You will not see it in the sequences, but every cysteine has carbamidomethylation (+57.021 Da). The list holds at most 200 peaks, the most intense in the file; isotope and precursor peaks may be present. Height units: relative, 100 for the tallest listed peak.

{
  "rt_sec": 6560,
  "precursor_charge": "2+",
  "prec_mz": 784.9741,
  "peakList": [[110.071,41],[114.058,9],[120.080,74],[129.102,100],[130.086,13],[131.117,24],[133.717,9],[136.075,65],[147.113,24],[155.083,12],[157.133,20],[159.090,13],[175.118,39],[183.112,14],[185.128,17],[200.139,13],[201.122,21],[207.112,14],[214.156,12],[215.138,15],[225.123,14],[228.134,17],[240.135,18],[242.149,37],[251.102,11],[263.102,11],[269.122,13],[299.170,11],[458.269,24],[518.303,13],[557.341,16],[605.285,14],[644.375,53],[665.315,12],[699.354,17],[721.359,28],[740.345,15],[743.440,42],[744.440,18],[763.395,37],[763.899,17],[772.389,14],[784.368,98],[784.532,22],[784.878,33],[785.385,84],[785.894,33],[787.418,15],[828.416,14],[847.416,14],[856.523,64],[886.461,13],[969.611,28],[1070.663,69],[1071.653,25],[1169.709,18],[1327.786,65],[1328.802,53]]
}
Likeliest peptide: LQGTVTLLVSVSPVR [99%]
Mods: none; Formula: C70H125N19O21; Error: +2.5 ppm; Bonds covered: 11 of 14; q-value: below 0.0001; Observed mass: 1567.934 Da
Identified fragments: 175.118 -> y1; 458.269 -> y4; 557.341 -> y5; 644.375 -> y6; 743.440 -> y7; 856.523 -> y8; 969.611 -> y9; 1070.663 -> y10; 1169.709 -> y11; 1327.786 -> y13; 242.149 -> b2; 299.170 -> b3; 225.123 -> b2-NH3; 214.156 -> a2; 744.440 -> y7 iso1

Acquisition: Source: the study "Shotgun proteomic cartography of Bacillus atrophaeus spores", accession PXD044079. Species of origin: Bacillus atrophaeus ATCC 9372. Recorded for this sample: strain: ATCC 9372; material: spores; extract: SDS-PAGE single band, trypsin digest. Digest: trypsin. Spectra from Q Exactive HF.